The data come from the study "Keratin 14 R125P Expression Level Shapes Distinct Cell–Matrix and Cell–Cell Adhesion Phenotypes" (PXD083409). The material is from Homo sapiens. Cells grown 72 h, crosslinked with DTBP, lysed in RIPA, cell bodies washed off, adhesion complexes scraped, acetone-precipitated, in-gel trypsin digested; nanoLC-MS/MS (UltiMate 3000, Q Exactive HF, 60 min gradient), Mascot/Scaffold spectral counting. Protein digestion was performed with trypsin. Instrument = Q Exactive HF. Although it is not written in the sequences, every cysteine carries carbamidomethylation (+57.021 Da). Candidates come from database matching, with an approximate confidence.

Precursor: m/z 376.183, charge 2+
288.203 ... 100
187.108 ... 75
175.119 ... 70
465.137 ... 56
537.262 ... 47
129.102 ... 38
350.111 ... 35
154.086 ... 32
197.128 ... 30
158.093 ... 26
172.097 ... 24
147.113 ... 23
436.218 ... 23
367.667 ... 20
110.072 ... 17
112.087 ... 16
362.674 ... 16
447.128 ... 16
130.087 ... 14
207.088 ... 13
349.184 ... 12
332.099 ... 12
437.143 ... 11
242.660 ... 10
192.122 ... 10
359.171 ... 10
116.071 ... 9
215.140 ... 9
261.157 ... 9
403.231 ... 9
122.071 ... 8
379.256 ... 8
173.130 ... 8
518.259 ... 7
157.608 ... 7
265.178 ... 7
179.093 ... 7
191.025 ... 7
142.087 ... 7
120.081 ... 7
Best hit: DVTSSSR
Chance of being right: 98%
Mods: none
Formula: C28H50N10O14
Backbone bonds with an ion: 4 of 6
Order taken from the database: D1-V2
Fragment assignments:
175.119	y1
349.184	y3
436.218	y4
537.262	y5
158.093	y1-17
187.108	a2
367.667	parent-17^2+
112.087	imm R-17